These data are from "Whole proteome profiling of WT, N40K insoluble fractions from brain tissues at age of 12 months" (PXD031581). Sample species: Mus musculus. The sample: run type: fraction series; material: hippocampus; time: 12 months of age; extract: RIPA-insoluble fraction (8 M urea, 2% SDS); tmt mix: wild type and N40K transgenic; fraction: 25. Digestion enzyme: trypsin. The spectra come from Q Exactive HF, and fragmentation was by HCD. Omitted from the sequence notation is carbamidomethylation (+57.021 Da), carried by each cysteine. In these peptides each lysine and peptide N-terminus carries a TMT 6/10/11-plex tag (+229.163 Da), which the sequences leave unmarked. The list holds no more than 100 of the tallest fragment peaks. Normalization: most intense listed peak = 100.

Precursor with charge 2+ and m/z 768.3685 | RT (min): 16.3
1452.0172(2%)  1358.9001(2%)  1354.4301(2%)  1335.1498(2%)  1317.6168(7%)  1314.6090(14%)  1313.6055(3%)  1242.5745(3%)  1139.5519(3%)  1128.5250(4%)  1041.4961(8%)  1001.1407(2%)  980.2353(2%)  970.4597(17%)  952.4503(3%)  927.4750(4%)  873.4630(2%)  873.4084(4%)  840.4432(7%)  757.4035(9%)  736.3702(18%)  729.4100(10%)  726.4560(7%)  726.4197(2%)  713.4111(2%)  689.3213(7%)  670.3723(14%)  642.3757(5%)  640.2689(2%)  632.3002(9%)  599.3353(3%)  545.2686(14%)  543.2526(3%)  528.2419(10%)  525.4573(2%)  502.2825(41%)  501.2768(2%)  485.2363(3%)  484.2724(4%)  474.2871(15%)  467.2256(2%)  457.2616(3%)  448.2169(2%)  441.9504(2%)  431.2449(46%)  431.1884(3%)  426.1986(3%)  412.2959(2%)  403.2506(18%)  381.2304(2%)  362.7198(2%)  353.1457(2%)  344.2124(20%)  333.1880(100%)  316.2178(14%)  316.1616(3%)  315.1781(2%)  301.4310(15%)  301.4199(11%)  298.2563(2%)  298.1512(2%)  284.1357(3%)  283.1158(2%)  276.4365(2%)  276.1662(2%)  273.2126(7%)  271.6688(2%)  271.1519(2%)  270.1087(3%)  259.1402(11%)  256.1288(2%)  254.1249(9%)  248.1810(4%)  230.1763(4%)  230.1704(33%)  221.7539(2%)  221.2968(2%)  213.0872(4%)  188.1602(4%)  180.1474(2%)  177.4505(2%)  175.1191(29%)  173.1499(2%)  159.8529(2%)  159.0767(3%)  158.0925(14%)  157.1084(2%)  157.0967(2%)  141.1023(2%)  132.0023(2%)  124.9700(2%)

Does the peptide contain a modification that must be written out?
Yes. Reportable: oxidation on M7.

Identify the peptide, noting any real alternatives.
NSAPASM[Oxidation]SPDGTR (confidence 99%)

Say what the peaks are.
y3 333.1880, b2 431.2449, b3 502.2825, whole tag 230.1704, y1 175.1191, b1 344.2124, a2 403.2506, prec-CH4SO++ 736.3702, y10-CH4SO 970.4597, a3 474.2871, a1 316.2178, y5 545.2686, b5 670.3723, y1-NH3 158.0925, y2-NH3 259.1402, y5-NH3 528.2419, a6 729.4100, b6 757.4035, y6 632.3002, y11-CH4SO 1041.4961, b7-CH4SO 840.4432, a5 642.3757, b8-CH4SO 927.4750, b3-H2O 484.2724, int(PD) 213.0872, y12-CH4SO 1128.5250, y9-CH4SO 873.4084, y3-NH3 316.1616, b10-CH4SO 1139.5519, int(PDG) 270.1087, int(SA) 159.0767, y4-NH3 431.1884, b4 599.3353, y3-H2O 315.1781, int(SAP) 256.1288, y2 276.1662, y1-H2O 157.1084, y4 448.2169

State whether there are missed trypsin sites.
None were missed.

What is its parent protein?
Dedicator of cytokinesis protein 4 (Dock4, P59764), residues 1622 to 1634.

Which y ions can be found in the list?
y1, y2, y3, y4, y5 and y6.